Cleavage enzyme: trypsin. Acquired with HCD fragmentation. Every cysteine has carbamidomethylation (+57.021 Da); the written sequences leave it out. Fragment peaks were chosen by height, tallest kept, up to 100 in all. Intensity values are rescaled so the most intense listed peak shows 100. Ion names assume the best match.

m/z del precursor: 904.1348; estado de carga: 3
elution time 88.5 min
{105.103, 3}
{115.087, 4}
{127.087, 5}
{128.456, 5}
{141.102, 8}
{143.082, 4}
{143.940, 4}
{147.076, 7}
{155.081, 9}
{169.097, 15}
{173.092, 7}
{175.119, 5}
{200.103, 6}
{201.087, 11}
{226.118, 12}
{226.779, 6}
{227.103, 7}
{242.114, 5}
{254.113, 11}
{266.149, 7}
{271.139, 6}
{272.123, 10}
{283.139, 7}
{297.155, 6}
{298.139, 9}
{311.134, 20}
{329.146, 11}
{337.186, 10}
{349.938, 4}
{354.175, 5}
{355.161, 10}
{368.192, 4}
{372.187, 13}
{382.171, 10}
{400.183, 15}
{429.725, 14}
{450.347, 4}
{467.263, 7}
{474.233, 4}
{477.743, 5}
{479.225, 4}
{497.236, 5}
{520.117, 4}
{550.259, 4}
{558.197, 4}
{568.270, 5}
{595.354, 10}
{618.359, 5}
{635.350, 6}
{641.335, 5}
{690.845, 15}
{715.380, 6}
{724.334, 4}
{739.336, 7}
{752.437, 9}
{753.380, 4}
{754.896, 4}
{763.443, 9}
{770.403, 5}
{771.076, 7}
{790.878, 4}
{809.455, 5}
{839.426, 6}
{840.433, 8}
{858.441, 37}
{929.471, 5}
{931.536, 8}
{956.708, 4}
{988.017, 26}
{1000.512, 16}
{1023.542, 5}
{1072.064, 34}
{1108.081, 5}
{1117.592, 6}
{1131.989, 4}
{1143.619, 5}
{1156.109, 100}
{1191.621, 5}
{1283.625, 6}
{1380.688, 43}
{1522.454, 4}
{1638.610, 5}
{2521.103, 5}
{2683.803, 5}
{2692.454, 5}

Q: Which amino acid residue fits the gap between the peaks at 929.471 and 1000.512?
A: The gap is 71.041, which matches alanine (A), residue mass 71.037.

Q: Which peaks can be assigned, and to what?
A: {"int AA-CO": 115.087, "int PG-CO": 127.087, "int AP-CO": 141.102, "int AA": 143.082, "int PG": 155.081, "int AP": 169.097, "a2": 173.092, "y1": 175.119, "int AAG": 200.103, "b2": 201.087, "int GAP": 226.118, "b3-H2O": 254.113, "int PAP": 266.149, "int AAGA": 271.139, "b3": 272.123, "int APGG": 283.139, "int AGAP": 297.155, "b4-H2O": 311.134, "b4": 329.146, "int APAP": 337.186, "int PADA": 355.161, "y9-H2O(2+)": 372.187, "b5-H2O": 382.171, "b5": 400.183, "y10(2+)": 429.725, "int PLAGQ": 467.263, "b6-H2O": 479.225, "b6": 497.236, "b7-H2O": 550.259, "b7": 568.270, "int PLAGQK": 595.354, "y16(2+)": 690.845, "y17(2+)": 754.896, "y10-H2O": 840.433, "y10": 858.441, "y11": 929.471, "y22(2+)": 988.017, "y12": 1000.512, "y23(2+)": 1023.542, "y24(2+)": 1072.064, "y26(2+)": 1156.109, "y27(2+)": 1191.621, "y15": 1283.625, "y16": 1380.688}

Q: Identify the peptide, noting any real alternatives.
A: EAAGAPAPAPLAGQKPPADAAPGGGSGALSR
Certainty: 99%